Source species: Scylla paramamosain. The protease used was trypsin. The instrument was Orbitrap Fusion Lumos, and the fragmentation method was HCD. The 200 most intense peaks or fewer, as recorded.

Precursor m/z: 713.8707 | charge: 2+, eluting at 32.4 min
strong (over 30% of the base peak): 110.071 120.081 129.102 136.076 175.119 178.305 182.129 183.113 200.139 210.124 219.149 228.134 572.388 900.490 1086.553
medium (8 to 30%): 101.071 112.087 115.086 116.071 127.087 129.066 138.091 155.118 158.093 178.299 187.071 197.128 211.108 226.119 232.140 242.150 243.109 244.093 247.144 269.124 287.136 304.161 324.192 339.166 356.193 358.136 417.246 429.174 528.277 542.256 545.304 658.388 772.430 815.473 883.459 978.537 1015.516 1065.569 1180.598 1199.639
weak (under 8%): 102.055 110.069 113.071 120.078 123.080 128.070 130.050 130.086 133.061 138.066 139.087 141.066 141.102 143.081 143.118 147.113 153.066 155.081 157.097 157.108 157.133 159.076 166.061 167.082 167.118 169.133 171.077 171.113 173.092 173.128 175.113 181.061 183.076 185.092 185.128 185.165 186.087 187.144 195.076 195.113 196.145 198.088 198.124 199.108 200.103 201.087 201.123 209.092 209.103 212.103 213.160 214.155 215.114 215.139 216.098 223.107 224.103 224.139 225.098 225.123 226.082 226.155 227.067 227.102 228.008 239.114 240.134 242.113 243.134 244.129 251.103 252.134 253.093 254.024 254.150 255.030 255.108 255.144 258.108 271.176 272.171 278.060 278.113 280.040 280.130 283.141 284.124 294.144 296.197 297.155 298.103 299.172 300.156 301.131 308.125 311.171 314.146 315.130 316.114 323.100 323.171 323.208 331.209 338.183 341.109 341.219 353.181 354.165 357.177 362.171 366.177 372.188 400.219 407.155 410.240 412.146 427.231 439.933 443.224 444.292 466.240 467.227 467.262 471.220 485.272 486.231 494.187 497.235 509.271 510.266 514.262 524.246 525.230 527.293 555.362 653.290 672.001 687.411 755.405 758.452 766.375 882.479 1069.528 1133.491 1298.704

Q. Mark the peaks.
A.
Imm-R-NH3 112.087
Imm-F 120.081
Imm-Y 136.076
y1-H2O 157.108
y1-NH3 158.093
y1 175.119
y2-NH3 215.114
a2 219.149
y2 232.140
int. GAD 244.093
b2 247.144
int. SYG 308.125
y3 331.209
b3 362.171
int. GADK 372.188
int. YGAD 407.155
y4 444.292
y5-NH3 555.362
y5 572.388
y6 687.411
y7 758.452
y8 815.473
y9 978.537
y10 1065.569
y11 1180.598

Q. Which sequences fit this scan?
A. FVDSYGADKLVGR (prob. 99%)